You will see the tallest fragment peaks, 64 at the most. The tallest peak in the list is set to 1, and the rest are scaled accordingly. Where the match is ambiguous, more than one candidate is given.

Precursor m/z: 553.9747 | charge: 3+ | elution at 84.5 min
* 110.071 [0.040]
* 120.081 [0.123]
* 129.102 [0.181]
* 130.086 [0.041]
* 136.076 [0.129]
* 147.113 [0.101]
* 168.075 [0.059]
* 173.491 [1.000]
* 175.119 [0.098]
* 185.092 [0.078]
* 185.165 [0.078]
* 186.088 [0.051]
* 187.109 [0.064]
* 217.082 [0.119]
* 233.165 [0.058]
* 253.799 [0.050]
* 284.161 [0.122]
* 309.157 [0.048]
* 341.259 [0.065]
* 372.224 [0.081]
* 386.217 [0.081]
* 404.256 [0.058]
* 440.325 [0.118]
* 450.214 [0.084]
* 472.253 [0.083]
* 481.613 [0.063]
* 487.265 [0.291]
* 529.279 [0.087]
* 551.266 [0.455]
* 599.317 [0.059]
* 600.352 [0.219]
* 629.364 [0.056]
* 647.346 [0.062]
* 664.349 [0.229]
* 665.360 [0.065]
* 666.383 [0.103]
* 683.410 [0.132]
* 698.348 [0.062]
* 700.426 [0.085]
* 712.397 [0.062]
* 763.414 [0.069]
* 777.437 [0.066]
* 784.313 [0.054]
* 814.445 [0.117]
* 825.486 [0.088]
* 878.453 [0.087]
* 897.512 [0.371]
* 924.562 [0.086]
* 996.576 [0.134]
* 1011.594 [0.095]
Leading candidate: KLVVENVDVLTQM(+15.99)R [99%]
Mods: oxidation on M13; Elemental formula: C71H126N20O23S; Mass error: -0.2 ppm; Matched intensity: 43%; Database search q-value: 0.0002; Precursor neutral mass: 1658.902 Da
Labelled peaks:
- 175.119: y1
- 450.214: y3
- 551.266: y4
- 664.349: y5
- 763.414: y6
- 878.453: y7
- 341.259: b3
- 440.325: b4
- 683.410: b6
- 897.512: b8
- 996.576: b9
- 386.217: y3-64
- 487.265: y4-64
- 600.352: y5-64
- 814.445: y7-64
- 666.383: b6-17

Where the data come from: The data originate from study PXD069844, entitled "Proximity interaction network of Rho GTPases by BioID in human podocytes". Sample species: Homo sapiens. The proteins had been digested by trypsin. Spectra were acquired on Orbitrap Fusion.